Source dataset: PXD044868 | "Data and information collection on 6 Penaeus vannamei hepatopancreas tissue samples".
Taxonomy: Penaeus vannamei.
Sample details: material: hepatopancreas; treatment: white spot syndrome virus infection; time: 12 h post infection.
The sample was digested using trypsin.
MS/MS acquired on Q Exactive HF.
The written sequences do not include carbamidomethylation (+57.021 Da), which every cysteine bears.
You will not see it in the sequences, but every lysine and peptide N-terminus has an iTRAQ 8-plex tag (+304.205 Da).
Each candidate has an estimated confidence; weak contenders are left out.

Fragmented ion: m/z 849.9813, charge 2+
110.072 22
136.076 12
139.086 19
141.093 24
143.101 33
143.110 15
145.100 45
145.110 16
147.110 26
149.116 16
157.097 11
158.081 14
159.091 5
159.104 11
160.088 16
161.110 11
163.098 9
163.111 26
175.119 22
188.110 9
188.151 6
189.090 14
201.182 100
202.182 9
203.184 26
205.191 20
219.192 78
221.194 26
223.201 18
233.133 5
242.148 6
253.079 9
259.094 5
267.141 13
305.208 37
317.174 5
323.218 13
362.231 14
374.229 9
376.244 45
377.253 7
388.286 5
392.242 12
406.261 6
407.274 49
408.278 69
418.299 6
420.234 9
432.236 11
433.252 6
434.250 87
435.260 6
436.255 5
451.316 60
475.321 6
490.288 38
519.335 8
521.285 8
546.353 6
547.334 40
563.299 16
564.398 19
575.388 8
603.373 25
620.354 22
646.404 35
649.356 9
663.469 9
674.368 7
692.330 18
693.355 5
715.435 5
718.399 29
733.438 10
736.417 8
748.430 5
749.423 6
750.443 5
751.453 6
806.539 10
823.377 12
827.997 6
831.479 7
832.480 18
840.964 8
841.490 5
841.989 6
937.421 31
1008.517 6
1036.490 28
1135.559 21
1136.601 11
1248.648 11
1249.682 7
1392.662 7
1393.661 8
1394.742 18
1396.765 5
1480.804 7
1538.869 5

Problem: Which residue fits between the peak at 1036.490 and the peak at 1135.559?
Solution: Between the peaks lies a gap of 99.069, matching valine (V), for which the residue mass is 99.068.

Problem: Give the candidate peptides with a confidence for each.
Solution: EEEMNVVIK 0.99

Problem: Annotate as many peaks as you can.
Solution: a1 at 406.261 | b1 at 434.250 | y1 at 451.316 | b2 at 563.299 | y2 at 564.398 | y3 at 663.469 | b3 at 692.330 | b4 at 823.377 | prec-H2O²⁺ at 840.964 | b5 at 937.421 | b6 at 1036.490 | b7 at 1135.559 | b8 at 1248.648

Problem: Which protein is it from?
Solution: Putative FK506-binding protein 15 (C7M84_015672, A0A423SQ19), residues 18 to 26.

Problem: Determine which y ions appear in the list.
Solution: y1, y2 and y3.